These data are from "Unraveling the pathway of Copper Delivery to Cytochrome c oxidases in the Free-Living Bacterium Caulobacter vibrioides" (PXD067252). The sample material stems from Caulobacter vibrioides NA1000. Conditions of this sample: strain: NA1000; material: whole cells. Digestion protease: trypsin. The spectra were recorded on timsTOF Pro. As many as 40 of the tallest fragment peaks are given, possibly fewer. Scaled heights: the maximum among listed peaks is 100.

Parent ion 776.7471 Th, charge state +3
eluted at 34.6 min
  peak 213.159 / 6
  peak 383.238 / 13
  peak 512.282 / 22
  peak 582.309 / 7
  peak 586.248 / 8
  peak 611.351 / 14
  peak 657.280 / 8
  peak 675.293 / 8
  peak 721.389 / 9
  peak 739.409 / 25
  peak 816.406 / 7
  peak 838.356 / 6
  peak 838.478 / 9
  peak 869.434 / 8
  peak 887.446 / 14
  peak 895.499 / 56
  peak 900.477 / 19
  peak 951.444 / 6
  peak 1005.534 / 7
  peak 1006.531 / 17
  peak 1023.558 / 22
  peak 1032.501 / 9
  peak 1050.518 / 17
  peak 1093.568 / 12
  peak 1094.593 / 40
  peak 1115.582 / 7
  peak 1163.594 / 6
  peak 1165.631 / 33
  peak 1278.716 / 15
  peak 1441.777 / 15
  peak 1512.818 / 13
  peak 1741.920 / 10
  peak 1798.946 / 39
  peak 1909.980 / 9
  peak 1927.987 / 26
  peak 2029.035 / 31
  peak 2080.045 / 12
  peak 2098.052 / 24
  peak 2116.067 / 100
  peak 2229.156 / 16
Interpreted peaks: b(2) 213.159, y(3) 383.238, y(4) 512.282, y(5) 611.351, y(13)^2 721.389, y(6) 739.409, b(8) 816.406, y(7) 838.478, b(9)-H2O 869.434, b(9) 887.446, y(8) 895.499, y(9)-NH3 1006.531, y(9) 1023.558, b(10)-H2O 1032.501, b(10) 1050.518, y(10) 1094.593, b(11) 1163.594, y(11) 1165.631, y(12) 1278.716, y(13) 1441.777, y(14) 1512.818, y(16) 1741.920, y(17) 1798.946, y(18)-H2O 1909.980, y(18) 1927.987, y(19) 2029.035, y(20)-H2O 2098.052, y(20) 2116.067, y(21) 2229.156
Candidate: VLSTEGTQAYLAAQGVQVEHVK (confidence 99%)
Mods: none
Calculated monoisotopic mass: 2327.2121 Da
Intensity explained: 86%
Cleavages seen: 18 of 21
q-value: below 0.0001
Organism: Caulobacter vibrioides
Residues whose order the peaks leave open: T7-Q8, H20-K22